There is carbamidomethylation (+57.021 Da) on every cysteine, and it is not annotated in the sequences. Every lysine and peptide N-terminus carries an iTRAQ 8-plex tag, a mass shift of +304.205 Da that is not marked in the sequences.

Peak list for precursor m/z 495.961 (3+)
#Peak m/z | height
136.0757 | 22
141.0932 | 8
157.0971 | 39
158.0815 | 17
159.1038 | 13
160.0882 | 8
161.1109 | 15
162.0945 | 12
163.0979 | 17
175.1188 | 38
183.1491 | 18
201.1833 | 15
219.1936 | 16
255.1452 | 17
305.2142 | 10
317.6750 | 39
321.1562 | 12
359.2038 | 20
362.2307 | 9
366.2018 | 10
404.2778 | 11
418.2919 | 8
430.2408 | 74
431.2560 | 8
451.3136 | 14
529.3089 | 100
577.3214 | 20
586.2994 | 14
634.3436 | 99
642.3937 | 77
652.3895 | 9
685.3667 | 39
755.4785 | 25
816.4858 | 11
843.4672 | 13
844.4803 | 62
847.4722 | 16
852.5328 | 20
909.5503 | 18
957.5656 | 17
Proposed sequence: GSQGPLLVASPR
Certainty: 99%
Mods: only the fixed ones | Explained intensity: 62% | Bonds covered: 9 of 11 | Precursor neutral mass: 1484.861 Da | Residues the ladder does not order: S2-Q3, S10-P11
Matched peaks: y1 = 175.1188, y2-NH3 = 255.1452, intact tag = 305.2142, y3 = 359.2038, b1 = 362.2307, y4 = 430.2408, b2-H2O = 431.2560, y5 = 529.3089, b3 = 577.3214, b4 = 634.3436, y6 = 642.3937, y7 = 755.4785, a6 = 816.4858, b6 = 844.4803, y8 = 852.5328, y9 = 909.5503, b7 = 957.5656

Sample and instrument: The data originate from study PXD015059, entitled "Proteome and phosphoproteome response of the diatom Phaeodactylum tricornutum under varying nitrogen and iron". Species of origin: Phaeodactylum tricornutum. Sample details: material: cells; fraction: fraction 4. Acquisition was done on LTQ Orbitrap Velos.